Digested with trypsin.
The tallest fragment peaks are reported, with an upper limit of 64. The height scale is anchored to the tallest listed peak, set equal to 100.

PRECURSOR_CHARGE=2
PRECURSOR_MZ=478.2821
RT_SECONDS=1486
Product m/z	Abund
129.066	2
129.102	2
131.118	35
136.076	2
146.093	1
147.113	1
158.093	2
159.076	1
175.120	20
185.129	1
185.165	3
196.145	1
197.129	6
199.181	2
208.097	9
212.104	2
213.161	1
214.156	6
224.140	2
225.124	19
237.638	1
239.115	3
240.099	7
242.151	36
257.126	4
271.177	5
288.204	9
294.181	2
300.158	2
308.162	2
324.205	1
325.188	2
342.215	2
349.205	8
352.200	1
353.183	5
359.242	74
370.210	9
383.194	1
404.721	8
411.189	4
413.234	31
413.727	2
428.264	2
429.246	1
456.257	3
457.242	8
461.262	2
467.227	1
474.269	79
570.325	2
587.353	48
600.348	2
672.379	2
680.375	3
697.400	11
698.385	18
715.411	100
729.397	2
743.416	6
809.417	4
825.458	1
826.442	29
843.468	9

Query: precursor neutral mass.
Subtract 1.00728 from the m/z and multiply the result by 2: 954.550 Da.

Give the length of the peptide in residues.
The peptide has 9 residues.

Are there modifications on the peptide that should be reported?
No, none to report.

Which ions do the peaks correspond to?
175.120 (y1 +R), 288.204 (y2 +L), 359.242 (y3 +A), 474.269 (y4 +D), 237.638 (y4(2+)), 587.353 (y5 +L), 294.181 (y5(2+)), 159.076 (b2 +TG), 158.093 (y1-NH3), 271.177 (y2-NH3), 342.215 (y3-NH3), 456.257 (y4-H2O), 457.242 (y4-NH3), 570.325 (y5-NH3), 300.158 (int(LDA))

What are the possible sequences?
* TGIPLDALR [confident]

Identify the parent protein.
Long-chain-fatty-acid--CoA ligase heimdall (hll, Q9V3U0), residues 562 to 570.

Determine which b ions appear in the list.
b2.

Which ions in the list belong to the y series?
y1, y2, y3, y4 and y5.

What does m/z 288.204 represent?
For m/z 288.204, the assignment is y2: the last 2 residues (LR), charge 1+.